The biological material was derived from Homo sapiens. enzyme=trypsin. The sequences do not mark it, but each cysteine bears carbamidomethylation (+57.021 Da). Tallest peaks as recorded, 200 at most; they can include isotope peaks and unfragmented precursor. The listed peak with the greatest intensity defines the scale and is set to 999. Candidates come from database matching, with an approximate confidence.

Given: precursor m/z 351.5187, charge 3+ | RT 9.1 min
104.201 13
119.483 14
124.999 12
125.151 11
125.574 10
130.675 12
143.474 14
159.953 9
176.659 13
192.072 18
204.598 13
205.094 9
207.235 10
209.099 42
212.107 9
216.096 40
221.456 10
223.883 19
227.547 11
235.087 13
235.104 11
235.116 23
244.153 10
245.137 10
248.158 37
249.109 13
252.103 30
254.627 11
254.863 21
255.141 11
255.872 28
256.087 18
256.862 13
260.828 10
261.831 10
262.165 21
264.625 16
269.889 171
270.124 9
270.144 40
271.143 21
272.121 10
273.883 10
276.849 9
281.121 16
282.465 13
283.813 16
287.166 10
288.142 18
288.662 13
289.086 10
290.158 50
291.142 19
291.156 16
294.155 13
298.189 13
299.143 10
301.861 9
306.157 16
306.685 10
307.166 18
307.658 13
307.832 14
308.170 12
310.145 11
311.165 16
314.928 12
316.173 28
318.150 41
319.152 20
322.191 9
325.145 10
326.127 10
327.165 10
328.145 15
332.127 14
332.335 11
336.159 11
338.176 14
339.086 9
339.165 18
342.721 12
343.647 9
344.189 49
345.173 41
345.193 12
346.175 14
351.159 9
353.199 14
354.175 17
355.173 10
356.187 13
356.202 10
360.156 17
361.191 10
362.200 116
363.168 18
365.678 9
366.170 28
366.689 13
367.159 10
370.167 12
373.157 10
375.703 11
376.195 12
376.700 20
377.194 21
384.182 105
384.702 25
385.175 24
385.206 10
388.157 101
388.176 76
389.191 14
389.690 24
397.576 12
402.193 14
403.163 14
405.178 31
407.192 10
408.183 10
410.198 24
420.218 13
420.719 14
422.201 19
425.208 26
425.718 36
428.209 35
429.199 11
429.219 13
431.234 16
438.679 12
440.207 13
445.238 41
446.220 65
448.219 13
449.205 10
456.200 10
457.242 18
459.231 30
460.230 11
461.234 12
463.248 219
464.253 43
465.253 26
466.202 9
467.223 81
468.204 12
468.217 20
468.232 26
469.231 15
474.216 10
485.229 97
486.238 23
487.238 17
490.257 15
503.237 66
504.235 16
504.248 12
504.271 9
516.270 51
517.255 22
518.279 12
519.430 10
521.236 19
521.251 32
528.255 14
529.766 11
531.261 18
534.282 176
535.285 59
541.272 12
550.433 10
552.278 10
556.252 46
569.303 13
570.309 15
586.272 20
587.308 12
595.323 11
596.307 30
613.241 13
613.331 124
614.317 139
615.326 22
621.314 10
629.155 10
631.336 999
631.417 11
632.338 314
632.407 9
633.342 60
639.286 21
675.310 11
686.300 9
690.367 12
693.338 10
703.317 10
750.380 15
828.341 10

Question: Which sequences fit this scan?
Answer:
#1 NVAHPATNTK (99%)

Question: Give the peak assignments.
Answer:
- y2, 248.158
- y3, 362.200
- y4, 463.248
- y5, 534.282
- y6, 631.336
- y6^2, 316.173
- y7^2, 384.702
- y8^2, 420.218
- y3-H2O, 344.189
- y3-NH3, 345.173
- y4-H2O, 445.238
- y4-NH3, 446.220
- y5-H2O, 516.270
- y5-NH3, 517.255
- y6-H2O, 613.331
- y6-H2O^2, 307.166
- y6-NH3^2, 307.658
- y7-H2O, 750.380
- y9-NH3^2, 461.234
- internal-AH, 209.099
- internal-TN, 216.096
- internal-HP, 235.116
- internal-PAT, 270.144
- internal-VAH, 308.170
- internal-PATN, 384.182
- internal-PATNT, 485.229
- y3-H2O iso1, 345.193
- y3-NH3 iso1, 346.175
- y7^2 iso1, 385.206
- y4 iso1, 464.253
- y4 iso2, 465.253
- y5 iso1, 535.285
- y6 iso1, 632.338
- y6 iso2, 633.342

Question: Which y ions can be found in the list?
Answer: y2, y3, y4, y5, y6, y7 and y8.

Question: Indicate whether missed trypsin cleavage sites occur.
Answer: It has none.